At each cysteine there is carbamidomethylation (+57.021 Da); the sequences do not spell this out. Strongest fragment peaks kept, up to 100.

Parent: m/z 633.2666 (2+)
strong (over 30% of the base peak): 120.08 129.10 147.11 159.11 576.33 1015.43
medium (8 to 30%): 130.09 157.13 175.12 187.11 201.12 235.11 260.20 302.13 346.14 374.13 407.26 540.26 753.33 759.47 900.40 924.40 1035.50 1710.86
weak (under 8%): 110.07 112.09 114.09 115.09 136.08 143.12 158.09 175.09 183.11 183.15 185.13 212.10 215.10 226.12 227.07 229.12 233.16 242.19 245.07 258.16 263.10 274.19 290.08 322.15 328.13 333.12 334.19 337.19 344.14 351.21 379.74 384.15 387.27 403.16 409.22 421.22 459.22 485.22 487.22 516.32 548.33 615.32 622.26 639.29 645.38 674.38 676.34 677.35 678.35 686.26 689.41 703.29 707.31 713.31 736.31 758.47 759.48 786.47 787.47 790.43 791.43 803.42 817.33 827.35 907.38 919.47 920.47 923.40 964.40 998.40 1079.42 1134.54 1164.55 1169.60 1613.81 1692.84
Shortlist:
1. SVDFNW[+31.9898]YM[+15.9949]R	0.75
Fragment annotation: imm. R-17 = 112.09; imm. F = 120.08; imm. Y = 136.08; y1-17 = 158.09; a2 = 159.11; y1 = 175.12; b2 = 187.11; y2-64 = 258.16; b3 = 302.13; y2 = 322.15; y3-64 = 421.22; y3 = 485.22; y4-64 = 639.29; y4-17 = 686.26; y4 = 703.29; y5-64 = 753.33; y5 = 817.33; y6-64 = 900.40; y6 = 964.40; y7-64 = 1015.43; y7 = 1079.42

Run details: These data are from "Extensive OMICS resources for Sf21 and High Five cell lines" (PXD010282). Organisms in this study: Spodoptera frugiperda and Trichoplusia ni. Recorded for this sample: strain: Sf21; material: cells; extract: tryptic peptides, high pH reversed-phase prefractionated; method: MaxQuant Andromeda peak list, HCD FTMS. Proteins were digested with trypsin. Fragment m/z values are singly charged equivalents where a charge could be assigned, and as recorded otherwise.